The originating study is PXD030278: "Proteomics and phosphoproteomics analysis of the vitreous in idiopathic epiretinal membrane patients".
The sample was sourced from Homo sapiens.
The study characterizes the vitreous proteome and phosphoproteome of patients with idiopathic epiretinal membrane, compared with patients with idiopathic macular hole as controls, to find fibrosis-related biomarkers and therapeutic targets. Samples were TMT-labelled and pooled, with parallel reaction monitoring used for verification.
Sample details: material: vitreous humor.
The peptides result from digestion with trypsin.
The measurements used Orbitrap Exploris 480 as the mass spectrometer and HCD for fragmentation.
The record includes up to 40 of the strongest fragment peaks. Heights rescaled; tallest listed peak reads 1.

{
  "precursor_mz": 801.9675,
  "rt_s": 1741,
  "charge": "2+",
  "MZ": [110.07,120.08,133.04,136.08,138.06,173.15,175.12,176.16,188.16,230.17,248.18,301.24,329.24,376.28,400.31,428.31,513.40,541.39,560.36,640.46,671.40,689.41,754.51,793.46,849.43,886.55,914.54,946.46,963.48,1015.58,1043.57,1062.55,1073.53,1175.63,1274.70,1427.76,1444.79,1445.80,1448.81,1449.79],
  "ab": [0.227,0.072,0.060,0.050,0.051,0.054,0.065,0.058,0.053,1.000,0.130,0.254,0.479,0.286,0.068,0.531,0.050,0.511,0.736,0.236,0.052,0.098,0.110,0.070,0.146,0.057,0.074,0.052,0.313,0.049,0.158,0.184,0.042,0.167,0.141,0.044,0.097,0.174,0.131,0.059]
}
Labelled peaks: 376.28 -> y1+ +K[TMT6plex]; 560.36 -> y3+ +PS; 689.41 -> y4+ +E; 849.43 -> y5+ +C[Carbamidomethyl]; 963.48 -> y6+ +N; 1062.55 -> y7+ +V; 1175.63 -> y8+ +L; 1274.70 -> y9+ +V; 329.24 -> b1+ +[TMT6plex]-V; 428.31 -> b2+ +V; 541.39 -> b3+ +L; 640.46 -> b4+ +V; 754.51 -> b5+ +N; 914.54 -> b6+ +C[Carbamidomethyl]; 1043.57 -> b7+ +E; 301.24 -> a1+; 400.31 -> a2+; 513.40 -> a3+; 1015.58 -> a7+; 793.46 -> precursor-NH3++; 133.04 -> imm C(cam); 230.17 -> tag ion
Possible sequences: {"[TMT6plex]-VVLVNC[Carbamidomethyl]EPSK[TMT6plex]": "confident"}
Mods: a TMT 6/10/11-plex tag on the N-terminus, carbamidomethylation on C6 and a TMT 6/10/11-plex tag on K10; Calculated mass: 1601.9217 Da; Mass error: -0.8 ppm; Explained intensity: 80%; From protein: Pappalysin-2 (PAPPA2, Q9BXP8); Location: 581-590